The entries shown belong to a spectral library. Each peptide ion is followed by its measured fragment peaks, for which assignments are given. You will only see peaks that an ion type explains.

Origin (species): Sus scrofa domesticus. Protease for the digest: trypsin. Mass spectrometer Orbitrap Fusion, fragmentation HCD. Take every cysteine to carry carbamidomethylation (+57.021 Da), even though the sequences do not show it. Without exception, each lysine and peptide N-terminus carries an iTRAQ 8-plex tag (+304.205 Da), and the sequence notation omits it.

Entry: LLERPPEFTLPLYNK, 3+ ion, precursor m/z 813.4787
136.076, 54 <imm. Y>
183.150, 74 <int LP-CO>
211.144, 64 <int LP>
324.155, 15 <int PPE>
390.298, 16 <a1>
418.292, 96 <b1>
451.313, 94 <y1>
469.782, 23 <y5++>
488.250, 15 <int PLYN>
531.378, 26 <b2>
565.357, 63 <y2>
570.339, 33 <b7++>
643.873, 27 <b8++>
660.424, 21 <b3>
685.391, 45 <b9-H2O++>
685.891, 45 <b9-NH3++>
694.397, 100 <b9++>
728.421, 77 <y3>
741.934, 21 <b10-H2O++>
750.938, 82 <b10++>
799.484, 56 <b4-NH3>
816.524, 25 <b4>
841.505, 26 <y4>
856.009, 28 <b12++>
938.557, 87 <y5>
1139.661, 23 <b7>
1472.874, 43 <a10>
1473.876, 43 <a10 M+1>
1500.880, 25 <b10>
Assignment confidence: very high

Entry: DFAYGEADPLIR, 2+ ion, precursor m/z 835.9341
136.076, 4 <imm. Y>
158.093, 2 <y1-NH3>
175.119, 20 <y1>
183.149, 5 <int PL-CO>
211.144, 9 <int PL>
271.177, 5 <y2-NH3>
288.204, 2 <y2>
420.235, 33 <b1>
481.315, 8 <y4-NH3>
498.340, 100 <y4>
539.311, 5 <a2>
567.303, 9 <b2>
610.346, 3 <a3>
638.340, 13 <b3>
801.399, 5 <b4>
870.469, 3 <y8>
987.466, 3 <b6>
1033.522, 3 <y9>
1104.569, 2 <y10>
1173.530, 13 <b8>
1251.641, 6 <y11>
Assignment confidence: very high

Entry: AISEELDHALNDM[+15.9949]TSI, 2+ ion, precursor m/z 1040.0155
110.071, 46 <imm. H>
189.087, 4 <int TS>
209.104, 9 <int HA>
225.099, 7 <int DH-CO>
230.078, 5 <int ND>
249.090, 5 <int M[+15.9949]T>
253.094, 6 <int DH>
263.070, 5 <int DM[+15.9949]>
324.130, 6 <int DHA>
343.162, 5 <int LND>
348.250, 8 <a1>
376.245, 100 <b1>
377.113, 6 <int NDM[+15.9949]>
461.334, 10 <a2>
489.329, 39 <b2>
558.351, 5 <b3-H2O>
576.360, 10 <b3>
591.310, 7 <b8-H2O++>
600.312, 65 <b8++>
626.827, 4 <b9-H2O++>
635.831, 46 <b9++>
677.411, 4 <a4>
692.373, 13 <b10++>
705.406, 18 <b4>
749.399, 11 <b11++>
798.400, 6 <b12-NH3++>
806.908, 23 <b12++>
834.448, 34 <b5>
947.533, 16 <b6>
1044.552, 4 <b7-H2O>
1062.557, 85 <b7>
1171.619, 7 <a8>
1199.617, 16 <b8>
1270.656, 8 <b9>
Assignment confidence: very high